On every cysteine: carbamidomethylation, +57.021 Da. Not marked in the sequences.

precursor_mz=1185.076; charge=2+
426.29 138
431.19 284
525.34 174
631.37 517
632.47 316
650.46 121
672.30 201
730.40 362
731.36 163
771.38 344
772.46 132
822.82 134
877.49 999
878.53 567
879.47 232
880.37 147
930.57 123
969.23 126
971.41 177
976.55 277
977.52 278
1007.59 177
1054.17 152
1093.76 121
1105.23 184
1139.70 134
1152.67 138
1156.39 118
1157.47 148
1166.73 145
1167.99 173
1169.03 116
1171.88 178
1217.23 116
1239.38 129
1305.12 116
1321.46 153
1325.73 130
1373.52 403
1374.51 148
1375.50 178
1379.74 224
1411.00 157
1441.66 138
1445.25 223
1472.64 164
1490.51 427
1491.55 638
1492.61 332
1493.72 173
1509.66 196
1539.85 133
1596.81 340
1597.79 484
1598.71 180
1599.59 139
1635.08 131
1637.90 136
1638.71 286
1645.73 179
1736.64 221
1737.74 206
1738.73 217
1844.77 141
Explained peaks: y8 = 877.49, b15 = 1491.55, y8 iso1 = 878.53, y6 = 631.37, y7 = 730.40, y15 = 1596.81, b15 iso1 = 1492.61, b16 = 1638.71, y4 = 431.19, y9 = 976.55, y14 = 1509.66, b14-NH3 = 1375.50, b6-NH3 = 525.34, y7 iso1 = 731.36, b13 = 1321.46, b5-NH3 = 426.29
Best match: QATAAVMVSMDDTAVFVTVVGQK picked at isotope +1
How sure: weak
Runners-up: QATAAVMVSMDDTAVFVTVVGQ(deam)K (very weak)
The 1 Da shift has two readings: isotope or deamidation.
Neutral mass: 2368.137 Da (M+1 peak)

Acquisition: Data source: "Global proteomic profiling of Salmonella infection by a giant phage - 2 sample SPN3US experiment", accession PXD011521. Protease used: trypsin. The mass spectrometer was LTQ Orbitrap Velos. The fragment scans are low resolution (about ±0.5 m/z).